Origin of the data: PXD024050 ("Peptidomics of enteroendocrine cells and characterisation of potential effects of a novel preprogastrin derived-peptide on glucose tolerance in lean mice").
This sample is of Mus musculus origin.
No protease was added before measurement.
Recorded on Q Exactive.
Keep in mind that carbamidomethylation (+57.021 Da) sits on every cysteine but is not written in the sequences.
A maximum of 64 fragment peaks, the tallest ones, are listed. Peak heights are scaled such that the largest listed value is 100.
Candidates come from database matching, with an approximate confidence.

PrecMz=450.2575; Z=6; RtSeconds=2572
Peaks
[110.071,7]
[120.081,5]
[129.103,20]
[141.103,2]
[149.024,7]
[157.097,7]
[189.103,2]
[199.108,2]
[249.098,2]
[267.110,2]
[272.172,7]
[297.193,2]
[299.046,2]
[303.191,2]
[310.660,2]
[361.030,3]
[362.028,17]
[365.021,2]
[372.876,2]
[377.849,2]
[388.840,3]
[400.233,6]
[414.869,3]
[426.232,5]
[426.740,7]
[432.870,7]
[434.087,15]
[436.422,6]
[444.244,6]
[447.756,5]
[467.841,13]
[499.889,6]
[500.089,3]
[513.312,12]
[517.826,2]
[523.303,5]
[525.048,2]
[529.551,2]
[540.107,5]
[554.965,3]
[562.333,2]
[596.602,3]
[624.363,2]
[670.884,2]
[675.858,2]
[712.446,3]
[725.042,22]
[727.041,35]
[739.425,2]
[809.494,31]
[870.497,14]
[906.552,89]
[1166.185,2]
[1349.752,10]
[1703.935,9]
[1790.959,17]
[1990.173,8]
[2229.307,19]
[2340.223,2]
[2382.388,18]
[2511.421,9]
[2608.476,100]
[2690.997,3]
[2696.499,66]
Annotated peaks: 272.172 y(2); 400.233 y(3); 513.312 y(4); 712.446 y(6); 809.494 y(7); 906.552 y(8); 517.826 y(9)^2; 1990.173 y(17); 870.497 y(22)^3; 554.965 b(14)^3; 1790.959 b(15); 2229.307 y(19)-NH3; 157.097 a(2); 540.107 parent^5; 2696.499 parent; 297.193 int(PAK); 110.071 H immonium
Leading candidate: SPEHQKAQQRKESKKPPAKLQPR
Estimated probability: 0.90
Modified residues: none; Chemical formula: C116H198N40O34; Theoretical neutral mass: 2695.4994 Da; Mass error: +0.7 ppm; Matched intensity: 44%; Backbone bonds with an ion: 9 of 22; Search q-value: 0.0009; Source protein: Appetite-regulating hormone (Ghrl, Q9EQX0); Measured neutral mass: 2695.501 Da; Residues the ladder does not order: P2-K6, A7-K14, A18-K19, P22-R23